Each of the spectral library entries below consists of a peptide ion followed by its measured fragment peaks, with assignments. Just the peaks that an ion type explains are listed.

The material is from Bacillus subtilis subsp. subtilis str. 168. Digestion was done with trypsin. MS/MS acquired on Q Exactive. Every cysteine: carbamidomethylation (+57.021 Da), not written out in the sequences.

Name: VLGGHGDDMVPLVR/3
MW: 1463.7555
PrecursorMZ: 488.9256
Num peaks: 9
110.072 17 imm. H
175.119 49 y1
185.165 21 a2
242.666 19 y4++
387.271 11 y3
484.325 100 y4
751.339 16 b8
1001.512 11 y9
1138.568 9 y10
Confidence: 0.99

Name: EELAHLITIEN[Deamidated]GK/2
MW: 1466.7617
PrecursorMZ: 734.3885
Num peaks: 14
110.072 33 imm. H
129.103 55 y1-H2O
130.087 12 y1-NH3
147.113 36 y1
204.134 42 y2
259.093 17 b2
319.162 17 y3
513.283 9 y9++
661.323 32 b12++
725.883 6 parent-NH3++
775.420 8 y7
888.498 7 y8
1025.580 7 y9
1467.763 100 parent
Confidence: 0.99